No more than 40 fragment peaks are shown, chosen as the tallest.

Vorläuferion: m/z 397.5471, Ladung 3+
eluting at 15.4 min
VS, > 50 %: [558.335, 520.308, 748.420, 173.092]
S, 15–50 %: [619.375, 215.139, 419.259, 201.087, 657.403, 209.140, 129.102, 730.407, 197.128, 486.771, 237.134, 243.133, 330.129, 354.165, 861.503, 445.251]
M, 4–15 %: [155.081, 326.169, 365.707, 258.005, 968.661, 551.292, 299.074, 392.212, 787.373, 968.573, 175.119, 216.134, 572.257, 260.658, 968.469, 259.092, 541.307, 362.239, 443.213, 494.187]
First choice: AEEIEVTGSKK
Probability: 0.99
Modified residues: none | Chemical formula: C50H87N13O20 | Monoisotopic mass: 1189.6190 Da | Share of listed intensity explained: 63% | Measured neutral mass: 1189.619 Da | Residues whose order the peaks leave open: A1-E2, S9-K11
Peak identities:
mz,ion
129.102,y1-H2O
173.092,a2
201.087,b2
215.139,EI-CO internal
216.134,SK internal
243.133,EI internal
259.092,EE internal
260.658,y5²⁺
330.129,b3
362.239,y3
365.707,y7-H2O²⁺
419.259,y4
443.213,b4
486.771,y9-H2O²⁺
520.308,y5
551.292,y10-H2O²⁺
572.257,b5
619.375,y6
730.407,y7-H2O
748.420,y7
861.503,y8

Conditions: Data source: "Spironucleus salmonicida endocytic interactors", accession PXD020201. Sample origin: Spironucleus salmonicida. Experimental condition: extract: native anti-HA co-immunoprecipitation eluate. Cleaved with trypsin. The mass spectrometer was Orbitrap Fusion Lumos.